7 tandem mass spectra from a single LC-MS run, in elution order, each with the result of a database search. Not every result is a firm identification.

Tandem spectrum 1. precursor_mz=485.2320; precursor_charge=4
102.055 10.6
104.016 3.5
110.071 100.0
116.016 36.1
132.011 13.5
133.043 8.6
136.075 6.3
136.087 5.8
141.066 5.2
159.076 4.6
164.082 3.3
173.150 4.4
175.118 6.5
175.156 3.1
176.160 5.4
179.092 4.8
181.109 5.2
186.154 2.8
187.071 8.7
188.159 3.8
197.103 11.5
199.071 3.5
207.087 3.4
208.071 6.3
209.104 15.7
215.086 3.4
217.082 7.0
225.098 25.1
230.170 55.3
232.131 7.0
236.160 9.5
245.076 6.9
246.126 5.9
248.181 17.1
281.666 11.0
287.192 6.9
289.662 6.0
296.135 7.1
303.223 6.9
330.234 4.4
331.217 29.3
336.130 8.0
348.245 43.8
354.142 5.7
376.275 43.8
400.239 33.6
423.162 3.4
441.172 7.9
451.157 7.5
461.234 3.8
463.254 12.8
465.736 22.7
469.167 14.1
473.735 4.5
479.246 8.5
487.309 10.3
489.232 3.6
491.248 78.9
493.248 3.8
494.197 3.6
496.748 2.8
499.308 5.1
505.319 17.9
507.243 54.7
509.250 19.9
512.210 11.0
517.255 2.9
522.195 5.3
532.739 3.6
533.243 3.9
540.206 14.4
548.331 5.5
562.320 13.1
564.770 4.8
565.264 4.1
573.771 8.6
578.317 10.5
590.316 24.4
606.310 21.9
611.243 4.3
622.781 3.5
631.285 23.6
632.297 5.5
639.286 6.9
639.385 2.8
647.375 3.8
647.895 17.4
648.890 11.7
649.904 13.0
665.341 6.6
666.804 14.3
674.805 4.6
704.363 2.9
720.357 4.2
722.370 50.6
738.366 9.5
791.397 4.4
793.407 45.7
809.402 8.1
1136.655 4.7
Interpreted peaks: 102.055 is E immonium, 110.071 is H immonium, 133.043 is C(cam) immonium, 230.170 is intact tag, 303.223 is a1, 331.217 is b1, 376.275 is y1, 441.172 is internal-ESH(+15.99)A, 463.254 is a2, 473.735 is y6++, 487.309 is y2-H2O, 491.248 is b2, 505.319 is y2, 517.255 is y7++, 562.320 is a3, 590.316 is b3, 639.286 is y9++, 674.805 is y10++, 704.363 is y4-H2O, 722.370 is y4, 793.407 is y5
Candidate: (+229.16)-TC(+57.02)VADESH(+15.99)AGC(+57.02)EK(+229.16), probability 0.35; else something else, probability 0.65

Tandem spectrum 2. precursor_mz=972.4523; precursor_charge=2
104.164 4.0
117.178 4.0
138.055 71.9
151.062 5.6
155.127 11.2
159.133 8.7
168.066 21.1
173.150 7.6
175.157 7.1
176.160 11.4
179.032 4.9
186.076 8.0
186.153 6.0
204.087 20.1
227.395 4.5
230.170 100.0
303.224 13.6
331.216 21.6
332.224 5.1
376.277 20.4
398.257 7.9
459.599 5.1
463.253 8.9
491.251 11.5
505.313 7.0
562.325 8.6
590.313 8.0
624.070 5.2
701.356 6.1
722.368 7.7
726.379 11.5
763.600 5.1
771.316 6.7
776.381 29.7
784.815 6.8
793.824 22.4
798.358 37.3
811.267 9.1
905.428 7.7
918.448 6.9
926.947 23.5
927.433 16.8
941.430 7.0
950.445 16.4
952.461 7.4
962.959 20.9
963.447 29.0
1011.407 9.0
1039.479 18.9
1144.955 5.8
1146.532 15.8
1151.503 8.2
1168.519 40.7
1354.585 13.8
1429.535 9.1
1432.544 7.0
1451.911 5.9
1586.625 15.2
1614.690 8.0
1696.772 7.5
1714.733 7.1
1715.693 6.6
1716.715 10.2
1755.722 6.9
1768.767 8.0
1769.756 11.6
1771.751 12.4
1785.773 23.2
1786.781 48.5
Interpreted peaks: -
Candidate: unassigned

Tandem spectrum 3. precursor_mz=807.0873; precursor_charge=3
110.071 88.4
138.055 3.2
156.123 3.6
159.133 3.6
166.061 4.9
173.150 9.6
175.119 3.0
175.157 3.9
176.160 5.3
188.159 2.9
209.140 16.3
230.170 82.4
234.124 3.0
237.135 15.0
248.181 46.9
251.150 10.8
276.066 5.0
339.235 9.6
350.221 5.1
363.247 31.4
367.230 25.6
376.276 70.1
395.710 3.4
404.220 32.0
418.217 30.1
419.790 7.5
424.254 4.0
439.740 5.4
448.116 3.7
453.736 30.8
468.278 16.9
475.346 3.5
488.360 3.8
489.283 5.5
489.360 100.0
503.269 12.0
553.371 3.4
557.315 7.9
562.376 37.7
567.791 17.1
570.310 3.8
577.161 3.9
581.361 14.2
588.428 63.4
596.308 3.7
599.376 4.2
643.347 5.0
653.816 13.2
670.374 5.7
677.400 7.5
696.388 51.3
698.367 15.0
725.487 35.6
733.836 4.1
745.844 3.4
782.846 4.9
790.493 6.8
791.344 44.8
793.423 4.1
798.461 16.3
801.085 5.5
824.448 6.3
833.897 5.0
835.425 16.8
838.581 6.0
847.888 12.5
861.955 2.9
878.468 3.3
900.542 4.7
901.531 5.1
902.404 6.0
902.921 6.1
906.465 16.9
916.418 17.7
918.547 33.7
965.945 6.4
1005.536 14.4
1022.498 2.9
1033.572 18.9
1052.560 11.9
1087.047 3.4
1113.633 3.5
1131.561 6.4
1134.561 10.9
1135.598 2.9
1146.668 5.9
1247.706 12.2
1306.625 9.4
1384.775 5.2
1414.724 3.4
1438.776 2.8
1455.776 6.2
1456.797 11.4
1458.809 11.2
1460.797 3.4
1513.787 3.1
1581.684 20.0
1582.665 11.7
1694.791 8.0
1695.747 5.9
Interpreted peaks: 110.071 is H immonium, 209.140 is internal-HV-CO, 230.170 is intact tag, 237.135 is internal-HV, 251.150 is internal-IH, 276.066 is internal-DC(+57.02), 350.221 is internal-IHV, 363.247 is y4++, 376.276 is y1, 418.217 is b5++, 419.790 is y5++, 448.116 is internal-GDC(+57.02)D, 453.736 is b6++, 489.360 is y2, 503.269 is b7++, 557.315 is y7++, 567.791 is b8++, 570.310 is b3, 588.428 is y3, 596.308 is b9++, 643.347 is y9++, 653.816 is b10++, 670.374 is a4, 698.367 is b4, 725.487 is y4, 733.836 is b11++, 791.344 is b12++, 801.085 is parent-H2O+++, 835.425 is b5, 838.581 is y5, 847.888 is b13++, 878.468 is a6, 906.465 is b6, 916.418 is b14++, 965.945 is b15++, 1005.536 is b7, 1022.498 is b16++, 1113.633 is y7, 1306.625 is b10, 1414.724 is y10, 1513.787 is y11, 1581.684 is b12
Candidate: (+229.16)-Q(-17.03)QTQHAVEGDC(+57.02)DIHVLK(+229.16), probability 0.25; else (+229.16)-QQ(-17.03)TQHAVEGDC(+57.02)DIHVLK(+229.16), probability 0.25; else (+229.16)-QQTQ(-17.03)HAVEGDC(+57.02)DIHVLK(+229.16), probability 0.20; else something else, probability 0.30
Same sequence; the site is what is uncertain.

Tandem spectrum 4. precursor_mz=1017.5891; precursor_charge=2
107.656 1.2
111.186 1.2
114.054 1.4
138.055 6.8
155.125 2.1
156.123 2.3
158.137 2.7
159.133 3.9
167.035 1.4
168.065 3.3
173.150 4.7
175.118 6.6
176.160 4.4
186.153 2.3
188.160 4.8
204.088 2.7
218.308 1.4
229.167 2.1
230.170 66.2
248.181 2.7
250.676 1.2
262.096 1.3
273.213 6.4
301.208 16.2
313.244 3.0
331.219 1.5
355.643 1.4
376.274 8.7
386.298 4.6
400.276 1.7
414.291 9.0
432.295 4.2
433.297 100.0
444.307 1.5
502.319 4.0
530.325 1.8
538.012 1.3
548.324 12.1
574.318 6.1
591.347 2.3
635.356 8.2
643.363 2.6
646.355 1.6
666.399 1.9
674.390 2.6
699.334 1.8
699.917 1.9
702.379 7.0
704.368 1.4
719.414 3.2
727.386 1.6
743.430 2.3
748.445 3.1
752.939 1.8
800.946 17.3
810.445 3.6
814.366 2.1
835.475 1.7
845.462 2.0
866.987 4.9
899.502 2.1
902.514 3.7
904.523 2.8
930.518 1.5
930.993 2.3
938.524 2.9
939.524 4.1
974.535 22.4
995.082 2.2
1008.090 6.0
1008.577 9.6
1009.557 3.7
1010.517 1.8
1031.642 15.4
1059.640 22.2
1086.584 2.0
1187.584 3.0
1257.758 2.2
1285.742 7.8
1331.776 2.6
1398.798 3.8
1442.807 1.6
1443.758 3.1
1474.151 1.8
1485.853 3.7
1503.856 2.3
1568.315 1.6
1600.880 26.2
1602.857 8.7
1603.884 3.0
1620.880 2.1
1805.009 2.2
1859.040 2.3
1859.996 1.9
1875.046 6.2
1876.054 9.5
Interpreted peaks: 230.170 is intact tag, 273.213 is a1, 301.208 is b1, 376.274 is y1, 386.298 is a2, 414.291 is b2, 433.297 is y2, 548.324 is y3, 574.318 is b3, 635.356 is y4, 643.363 is b7++, 646.355 is internal-C(+57.02)QK(+229.16), 666.399 is y8++, 674.390 is a4, 699.917 is b8++, 702.379 is b4, 743.430 is b9++, 748.445 is y5, 800.946 is b10++, 810.445 is y10++, 866.987 is y11++, 974.535 is y7, 1008.090 is parent-H2O++, 1008.577 is parent-NH3++, 1031.642 is a5, 1059.640 is b5, 1285.742 is b7, 1485.853 is b9, 1600.880 is b10, 1602.857 is y10-NH3
Candidate: (+229.16)-ALC(+57.02)QK(+229.16)PEISN(+0.98)GK(+229.16) via the M+1 peak, probability 0.90
Mods: a TMT 6/10/11-plex tag on the N-terminus, carbamidomethylation on C3, a TMT 6/10/11-plex tag on K5, deamidation on N10 and a TMT 6/10/11-plex tag on K12
Share of listed intensity explained: 70%
Backbone bonds with an ion: 10 of 11
Protein's organism: Bos taurus
Residues whose order the peaks leave open: P6-E7

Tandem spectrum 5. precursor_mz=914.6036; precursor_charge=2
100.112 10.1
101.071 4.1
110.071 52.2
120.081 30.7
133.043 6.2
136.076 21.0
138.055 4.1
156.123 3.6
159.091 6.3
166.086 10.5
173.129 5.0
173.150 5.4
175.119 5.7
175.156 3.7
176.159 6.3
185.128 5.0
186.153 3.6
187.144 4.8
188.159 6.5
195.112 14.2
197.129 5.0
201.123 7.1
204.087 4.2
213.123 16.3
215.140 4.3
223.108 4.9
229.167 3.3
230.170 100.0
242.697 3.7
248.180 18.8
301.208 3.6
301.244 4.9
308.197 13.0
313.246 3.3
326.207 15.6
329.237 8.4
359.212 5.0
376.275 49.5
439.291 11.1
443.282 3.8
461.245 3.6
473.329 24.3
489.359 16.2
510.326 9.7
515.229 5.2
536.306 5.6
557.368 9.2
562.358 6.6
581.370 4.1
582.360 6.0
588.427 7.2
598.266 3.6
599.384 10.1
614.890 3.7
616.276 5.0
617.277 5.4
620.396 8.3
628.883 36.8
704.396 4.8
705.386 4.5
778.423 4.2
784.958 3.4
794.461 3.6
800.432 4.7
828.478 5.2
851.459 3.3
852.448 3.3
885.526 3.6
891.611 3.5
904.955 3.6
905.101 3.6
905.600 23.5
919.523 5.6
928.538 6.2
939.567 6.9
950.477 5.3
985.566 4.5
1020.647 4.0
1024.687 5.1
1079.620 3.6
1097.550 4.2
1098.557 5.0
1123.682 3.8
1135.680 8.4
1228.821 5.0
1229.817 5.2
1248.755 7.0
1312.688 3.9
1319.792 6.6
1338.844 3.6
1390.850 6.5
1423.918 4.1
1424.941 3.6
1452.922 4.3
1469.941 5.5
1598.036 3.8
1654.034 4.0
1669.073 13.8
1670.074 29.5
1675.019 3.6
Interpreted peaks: 120.081 is F immonium, 230.170 is intact tag, 301.244 is a1, 329.237 is b1, 376.275 is y1, 443.282 is b2, 489.359 is y2, 581.370 is b3-H2O, 582.360 is b3-NH3, 588.427 is y3, 599.384 is b3, 620.396 is b9++, 905.101 is parent-H2O++, 905.600 is parent-H2O++ isotope, 939.567 is b6-NH3, 1123.682 is b8-NH3, 1228.821 is y9, 1229.817 is y9 isotope, 1338.844 is b10
Candidate: (+229.16)-VNRPFLIAVVLK(+229.16) via the M+1 peak, probability 0.99
Mods: a TMT 6/10/11-plex tag on the N-terminus and a TMT 6/10/11-plex tag on K12
Share of listed intensity explained: 33%
Backbone bonds with an ion: 6 of 11
Residues whose order the peaks leave open: P4-V9

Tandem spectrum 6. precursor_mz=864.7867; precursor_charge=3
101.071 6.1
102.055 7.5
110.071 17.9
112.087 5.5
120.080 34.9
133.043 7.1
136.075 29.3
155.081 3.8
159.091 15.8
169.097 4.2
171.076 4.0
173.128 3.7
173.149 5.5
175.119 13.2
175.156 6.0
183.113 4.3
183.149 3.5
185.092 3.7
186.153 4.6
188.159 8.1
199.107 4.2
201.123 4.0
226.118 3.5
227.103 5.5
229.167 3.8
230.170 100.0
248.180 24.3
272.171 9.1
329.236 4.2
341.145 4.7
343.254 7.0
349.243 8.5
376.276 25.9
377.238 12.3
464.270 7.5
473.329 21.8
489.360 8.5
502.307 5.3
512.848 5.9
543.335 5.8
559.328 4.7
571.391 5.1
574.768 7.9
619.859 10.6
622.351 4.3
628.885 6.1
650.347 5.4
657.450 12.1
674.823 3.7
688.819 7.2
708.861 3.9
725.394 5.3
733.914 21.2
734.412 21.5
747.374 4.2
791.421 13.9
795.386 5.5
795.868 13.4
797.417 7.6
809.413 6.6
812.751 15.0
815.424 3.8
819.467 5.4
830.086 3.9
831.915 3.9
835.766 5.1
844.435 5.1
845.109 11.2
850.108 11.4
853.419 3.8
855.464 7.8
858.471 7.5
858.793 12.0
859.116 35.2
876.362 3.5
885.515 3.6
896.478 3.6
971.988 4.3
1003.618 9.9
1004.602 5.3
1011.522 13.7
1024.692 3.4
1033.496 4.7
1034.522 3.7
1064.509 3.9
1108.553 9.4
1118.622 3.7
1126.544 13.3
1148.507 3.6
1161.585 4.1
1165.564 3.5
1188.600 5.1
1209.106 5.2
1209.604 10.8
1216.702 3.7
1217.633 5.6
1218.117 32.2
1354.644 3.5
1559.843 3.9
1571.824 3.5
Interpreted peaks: 112.087 is R-NH3 immonium, 120.080 is F immonium, 159.091 is W immonium, 175.119 is y1, 230.170 is intact tag, 272.171 is y2, 349.243 is a1, 377.238 is b1, 464.270 is b2, 502.307 is y7++, 559.328 is y8++, 622.351 is a3, 650.347 is b3, 725.394 is y11-NH3++, 733.914 is y11++, 734.412 is y11++ isotope, 791.421 is y12++, 797.417 is b4, 858.793 is parent-H2O+++, 859.116 is parent-NH3+++, 896.478 is b5, 971.988 is y15++, 1003.618 is y7, 1011.522 is b6, 1108.553 is y17++, 1126.544 is b7, 1209.604 is b17++, 1216.702 is y9
Candidate: (+229.16)-FSWFVDDVEVNTATTK(+229.16)PR, carrying a sodium ion in place of a proton (+21.982 Da) at an undetermined site, probability 0.90
Protein's organism: Bos taurus

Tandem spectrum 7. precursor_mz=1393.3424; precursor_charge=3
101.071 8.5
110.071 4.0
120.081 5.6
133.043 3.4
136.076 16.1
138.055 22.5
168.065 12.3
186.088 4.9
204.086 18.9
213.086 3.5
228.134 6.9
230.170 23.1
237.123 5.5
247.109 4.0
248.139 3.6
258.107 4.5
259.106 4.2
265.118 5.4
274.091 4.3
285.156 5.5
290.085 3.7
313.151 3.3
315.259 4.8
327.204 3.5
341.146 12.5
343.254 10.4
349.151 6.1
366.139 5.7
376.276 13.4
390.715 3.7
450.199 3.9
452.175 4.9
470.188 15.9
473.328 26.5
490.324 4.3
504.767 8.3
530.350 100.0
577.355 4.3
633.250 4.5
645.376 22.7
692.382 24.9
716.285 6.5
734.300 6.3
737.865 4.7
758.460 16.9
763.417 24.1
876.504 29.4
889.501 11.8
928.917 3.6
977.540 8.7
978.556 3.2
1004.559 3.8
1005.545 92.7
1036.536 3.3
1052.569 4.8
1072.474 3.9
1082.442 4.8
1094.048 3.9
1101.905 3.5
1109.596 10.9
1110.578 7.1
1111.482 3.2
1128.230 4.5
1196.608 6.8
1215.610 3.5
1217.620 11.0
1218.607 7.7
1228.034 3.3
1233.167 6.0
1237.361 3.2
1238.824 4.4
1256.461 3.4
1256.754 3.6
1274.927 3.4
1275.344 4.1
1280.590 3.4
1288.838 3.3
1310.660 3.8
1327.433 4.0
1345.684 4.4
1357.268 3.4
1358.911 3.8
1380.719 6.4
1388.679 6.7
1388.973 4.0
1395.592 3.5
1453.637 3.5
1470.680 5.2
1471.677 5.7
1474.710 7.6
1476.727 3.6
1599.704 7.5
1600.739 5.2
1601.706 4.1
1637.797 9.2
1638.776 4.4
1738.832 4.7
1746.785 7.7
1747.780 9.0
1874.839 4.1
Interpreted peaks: 101.071 is Q immonium, 120.081 is F immonium, 133.043 is C(cam) immonium, 136.076 is Y immonium, 186.088 is internal-GQ, 228.134 is internal-QV, 230.170 is intact tag, 237.123 is internal-YT-CO, 247.109 is internal-YT-H2O, 258.107 is internal-QE, 259.106 is internal-NSG, 265.118 is internal-YT, 285.156 is internal-GQV, 315.259 is a1, 327.204 is internal-QVV, 343.254 is b1, 349.151 is internal-YGQ, 376.276 is y1, 450.199 is internal-TYGQ, 473.328 is y2, 490.324 is b2, 530.350 is y3, 577.355 is b3, 645.376 is y4, 692.382 is b4, 758.460 is y5, 763.417 is b5, 876.504 is b6, 889.501 is y6, 1005.545 is b7, 1052.569 is y7, 1109.596 is y8, 1196.608 is y9, 1215.610 is b9-H2O, 1310.660 is y10, 1470.680 is y11, 1471.677 is y23++, 1746.785 is y13, 1747.780 is y13 isotope
Candidate: (+229.16)-IFSDALEP(+15.99)DQEYTYGQVVQFEC(+57.02)NSGYMLDGPK(+229.16) via the M+3 peak, probability 0.85; else something else, probability 0.15
Mods: a TMT 6/10/11-plex tag on the N-terminus, oxidation on P8, carbamidomethylation on C22 and a TMT 6/10/11-plex tag on K32
Share of listed intensity explained: 61%
Backbone bonds with an ion: 20 of 31
Protein's organism: Bos taurus
Residues whose order the peaks leave open: P8-D9, Q10-Q19, F20-E21

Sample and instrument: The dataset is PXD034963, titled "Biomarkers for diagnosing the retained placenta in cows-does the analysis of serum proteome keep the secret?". Origin (species): Bos taurus. Sample details: material: serum; time: 12-24 h after calving; mixed groups: retained placenta and physiologic puerperium samples plus pooled internal standard. Digest: trypsin. The instrument was Q Exactive.